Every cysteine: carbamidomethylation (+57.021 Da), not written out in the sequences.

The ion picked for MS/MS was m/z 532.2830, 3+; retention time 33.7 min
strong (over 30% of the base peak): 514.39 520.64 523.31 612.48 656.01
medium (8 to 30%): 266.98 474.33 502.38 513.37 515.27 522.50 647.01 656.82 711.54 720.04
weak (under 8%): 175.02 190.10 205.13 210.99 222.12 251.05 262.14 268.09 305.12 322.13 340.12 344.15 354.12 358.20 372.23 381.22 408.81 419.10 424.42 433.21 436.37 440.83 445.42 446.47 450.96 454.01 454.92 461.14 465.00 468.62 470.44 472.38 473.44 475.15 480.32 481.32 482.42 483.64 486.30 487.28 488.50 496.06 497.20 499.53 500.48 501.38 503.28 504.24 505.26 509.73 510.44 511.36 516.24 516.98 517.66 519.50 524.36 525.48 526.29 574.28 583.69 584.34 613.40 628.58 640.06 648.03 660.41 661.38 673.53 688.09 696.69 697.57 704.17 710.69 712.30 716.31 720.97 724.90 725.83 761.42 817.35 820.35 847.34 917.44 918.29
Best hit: [Formyl]-KQSGYGGQTKPIFR, medium, 65%; alternatively K[Formyl]QSGYGGQTKPIFR, very low, 20%
Precursor neutral mass: 1593.827 Da
Ions assigned under the best match:
y2 322.13
y5 660.41
y6 761.42
y9++ 502.38
y11++ 612.48
y12++ 656.01
y13++ 720.04
b3 372.23
y4-H2O 514.39
y12-H2O++ 647.01
b10-H2O++ 523.31
y4++ or b2-H2O 266.98

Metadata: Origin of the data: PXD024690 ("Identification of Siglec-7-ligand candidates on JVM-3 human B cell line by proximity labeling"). Sampled organism(s): Homo sapiens. Siglec-7-Fc/anti-FLAG-HRP proximity biotin-tyramide labeling of JVM-3 cells; streptavidin pull-down, short SDS-PAGE, in-gel trypsin digestion; LC-MS/MS on Orbitrap Elite. Enzyme: trypsin. Recorded with CID fragmentation (instrument: LTQ Orbitrap Elite). MS2 resolution: low (0.5 m/z tolerance).